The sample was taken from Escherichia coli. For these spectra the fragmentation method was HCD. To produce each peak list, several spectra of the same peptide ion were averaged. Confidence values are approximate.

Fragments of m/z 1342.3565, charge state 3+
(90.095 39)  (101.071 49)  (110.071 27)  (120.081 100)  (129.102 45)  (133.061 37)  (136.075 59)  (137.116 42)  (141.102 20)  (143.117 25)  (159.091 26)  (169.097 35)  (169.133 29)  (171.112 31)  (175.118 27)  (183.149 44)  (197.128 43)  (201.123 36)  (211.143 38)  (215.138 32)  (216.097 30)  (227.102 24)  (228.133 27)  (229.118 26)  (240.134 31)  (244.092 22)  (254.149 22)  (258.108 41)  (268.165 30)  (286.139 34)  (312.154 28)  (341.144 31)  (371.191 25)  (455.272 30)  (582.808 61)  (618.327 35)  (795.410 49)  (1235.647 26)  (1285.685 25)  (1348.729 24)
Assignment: RLGQPQDIANAALFLC(cam)SPAASWVSGQILTVSGGGVQELN (low)
Ions assigned: 120.081 is F immonium, 582.808 is b11(2+), 101.071 is Q immonium, 795.410 is b7, 133.061 is y1, 618.327 is b12(2+), 341.144 is internal-PQD, 240.134 is internal-PAA, 455.272 is b4, 228.133 is y2-H2O, 159.091 is W immonium, 1235.647 is b12, 229.118 is y2-NH3, 371.191 is internal-QEL, 1348.729 is b13